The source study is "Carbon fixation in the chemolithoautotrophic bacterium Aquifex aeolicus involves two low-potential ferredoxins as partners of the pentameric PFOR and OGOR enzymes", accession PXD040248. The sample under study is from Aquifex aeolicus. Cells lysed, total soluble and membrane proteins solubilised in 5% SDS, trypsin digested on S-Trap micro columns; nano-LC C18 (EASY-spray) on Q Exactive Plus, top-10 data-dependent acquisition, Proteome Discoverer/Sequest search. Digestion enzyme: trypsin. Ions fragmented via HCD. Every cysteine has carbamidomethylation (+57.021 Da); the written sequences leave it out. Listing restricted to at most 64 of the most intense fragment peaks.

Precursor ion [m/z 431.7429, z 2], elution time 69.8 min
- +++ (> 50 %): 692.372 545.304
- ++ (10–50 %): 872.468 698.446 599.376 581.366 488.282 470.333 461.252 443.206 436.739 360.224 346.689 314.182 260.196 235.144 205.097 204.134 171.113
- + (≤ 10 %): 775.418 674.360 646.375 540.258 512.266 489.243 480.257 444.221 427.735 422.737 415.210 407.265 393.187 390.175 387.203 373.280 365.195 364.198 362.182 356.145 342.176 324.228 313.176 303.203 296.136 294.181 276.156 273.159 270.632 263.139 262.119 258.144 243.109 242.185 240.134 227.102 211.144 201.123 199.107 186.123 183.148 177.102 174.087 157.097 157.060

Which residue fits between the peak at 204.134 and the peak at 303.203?
A difference of 99.069 is observed; it matches valine (V), residue mass 99.068.

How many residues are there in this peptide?
Its length is 10 residues.

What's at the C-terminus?
The residue is lysine (K).

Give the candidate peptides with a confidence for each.
GLFGGAGVGK - secure, 99%

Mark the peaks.
y2 = 204.13; y3 = 303.20; y4 = 360.22; y6 = 488.28; y7 = 545.30; y7 2+ = 273.16; y8 = 692.37; y8 2+ = 346.69; b2 = 171.11; y2-H2O = 186.12; precursor-H2O 2+ = 422.74; int(GV) = 157.10; int(FG-CO) = 177.10; int(FG) = 205.10; int(GGAG) = 243.11; int(FGG) = 262.12

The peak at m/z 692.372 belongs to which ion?
m/z 692.372 corresponds to y8, i.e. the last 8 residues (FGGAGVGK), charge 1+.